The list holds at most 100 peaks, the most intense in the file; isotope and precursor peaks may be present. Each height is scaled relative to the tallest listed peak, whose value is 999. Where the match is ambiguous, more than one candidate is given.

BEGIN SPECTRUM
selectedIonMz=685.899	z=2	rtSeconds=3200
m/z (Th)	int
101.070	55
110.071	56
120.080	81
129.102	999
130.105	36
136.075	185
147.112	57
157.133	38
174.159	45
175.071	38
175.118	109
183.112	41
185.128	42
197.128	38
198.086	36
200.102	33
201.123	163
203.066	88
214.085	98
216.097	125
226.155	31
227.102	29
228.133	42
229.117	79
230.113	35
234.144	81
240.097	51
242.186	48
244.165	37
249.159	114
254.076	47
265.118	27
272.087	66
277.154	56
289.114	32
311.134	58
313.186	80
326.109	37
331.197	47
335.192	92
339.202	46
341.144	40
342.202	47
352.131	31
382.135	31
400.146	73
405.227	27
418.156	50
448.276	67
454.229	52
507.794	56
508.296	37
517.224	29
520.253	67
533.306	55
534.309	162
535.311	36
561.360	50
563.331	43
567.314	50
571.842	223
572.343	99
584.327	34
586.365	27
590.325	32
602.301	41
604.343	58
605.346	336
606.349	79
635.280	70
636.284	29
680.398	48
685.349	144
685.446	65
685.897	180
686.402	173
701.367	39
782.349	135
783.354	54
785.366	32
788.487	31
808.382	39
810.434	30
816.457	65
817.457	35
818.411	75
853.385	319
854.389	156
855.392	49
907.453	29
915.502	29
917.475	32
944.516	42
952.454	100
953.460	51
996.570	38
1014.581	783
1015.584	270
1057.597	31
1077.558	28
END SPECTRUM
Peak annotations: [(147.112, "y1+"), (234.144, "y2+"), (335.192, "y3+"), (448.276, "y4+"), (561.360, "y5+"), (788.487, "y7+"), (1014.581, "y9+"), (507.794, "y9++"), (571.842, "y10++"), (229.117, "b2+"), (810.434, "b7+"), (129.102, "y1-H2O+"), (996.570, "y9-H2O+"), (563.331, "y10-NH3++"), (339.202, "b3-H2O+"), (201.123, "a2+"), (685.897, "precursor++"), (341.144, "internal PEN"), (454.229, "internal PENI"), (567.314, "internal PENIL"), (680.398, "internal PENILL"), (130.105, "y1-H2O+ iso1"), (508.296, "y9++ iso1"), (572.343, "y10++ iso1"), (686.402, "precursor++ iso1"), (1015.584, "y9+ iso1")]
Likeliest peptide: DLKPENILLTSK
ID confidence: tentative, 50%
Next best: DIKPENLLLTSK - tentative, 50%
These differ only by I and L, which have the same mass.
Precursor neutral mass: 1369.783 Da

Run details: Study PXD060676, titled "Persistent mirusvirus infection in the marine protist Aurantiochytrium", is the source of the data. The sample: organism: Aurantiochytrium limacinum; strain: ATCC MYA-1381. Protease: trypsin. MS/MS on Orbitrap Fusion Lumos, fragmentation by HCD.